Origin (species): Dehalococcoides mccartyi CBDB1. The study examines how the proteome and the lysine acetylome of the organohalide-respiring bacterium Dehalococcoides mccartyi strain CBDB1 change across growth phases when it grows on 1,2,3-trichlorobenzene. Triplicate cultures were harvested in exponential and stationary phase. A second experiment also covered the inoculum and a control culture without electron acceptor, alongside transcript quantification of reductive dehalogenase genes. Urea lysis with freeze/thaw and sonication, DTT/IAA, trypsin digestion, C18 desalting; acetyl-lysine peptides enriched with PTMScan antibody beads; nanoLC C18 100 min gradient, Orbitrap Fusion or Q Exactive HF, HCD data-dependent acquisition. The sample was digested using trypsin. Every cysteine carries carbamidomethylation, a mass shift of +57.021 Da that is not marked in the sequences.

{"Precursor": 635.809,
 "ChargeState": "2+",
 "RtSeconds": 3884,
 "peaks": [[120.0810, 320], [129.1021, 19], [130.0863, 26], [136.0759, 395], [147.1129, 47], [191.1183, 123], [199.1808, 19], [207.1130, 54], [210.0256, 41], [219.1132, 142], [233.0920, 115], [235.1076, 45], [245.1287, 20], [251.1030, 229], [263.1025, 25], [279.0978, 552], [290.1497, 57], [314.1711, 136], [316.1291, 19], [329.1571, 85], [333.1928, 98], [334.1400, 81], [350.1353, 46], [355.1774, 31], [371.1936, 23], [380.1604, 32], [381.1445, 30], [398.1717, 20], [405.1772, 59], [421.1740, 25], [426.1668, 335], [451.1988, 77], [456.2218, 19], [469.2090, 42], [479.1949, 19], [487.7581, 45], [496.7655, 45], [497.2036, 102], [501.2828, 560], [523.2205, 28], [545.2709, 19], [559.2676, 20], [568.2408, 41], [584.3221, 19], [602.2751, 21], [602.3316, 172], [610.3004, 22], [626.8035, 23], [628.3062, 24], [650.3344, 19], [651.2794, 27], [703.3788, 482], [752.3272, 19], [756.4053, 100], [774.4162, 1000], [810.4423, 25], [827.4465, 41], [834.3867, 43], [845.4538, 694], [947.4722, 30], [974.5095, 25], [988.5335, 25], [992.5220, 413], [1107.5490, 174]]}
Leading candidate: YDFAATTPAWK, probability 0.99
Mods: none | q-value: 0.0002 | Taxon: Dehalococcoides mccartyi | Neutral mass: 1269.603 Da | Residues the ladder does not order: P8-A9
Assignments:
120.0810	F immonium
129.1021	y1-H2O
130.0863	y1-NH3
136.0759	Y immonium
147.1129	y1
191.1183	int. FA-CO
219.1132	int. FA
235.1076	int. DF-CO
251.1030	a2
263.1025	int. DF
279.0978	b2
290.1497	int. FAA
333.1928	y2
334.1400	int. DFA
355.1774	int. PAW
371.1936	int. ATTP
398.1717	a3
405.1772	int. DFAA
426.1668	b3
456.2218	int. TPAW
469.2090	a4
479.1949	b4-H2O
487.7581	y9-H2O 2+
496.7655	y9 2+
497.2036	b4
501.2828	y4
545.2709	y10-H2O 2+
568.2408	b5
584.3221	y5-H2O
602.3316	y5
626.8035	precursor-H2O 2+
651.2794	b6-H2O
703.3788	y6
752.3272	b7-H2O
756.4053	y7-H2O
774.4162	y7
827.4465	y8-H2O
845.4538	y8
974.5095	y9-H2O
992.5220	y9
1107.5490	y10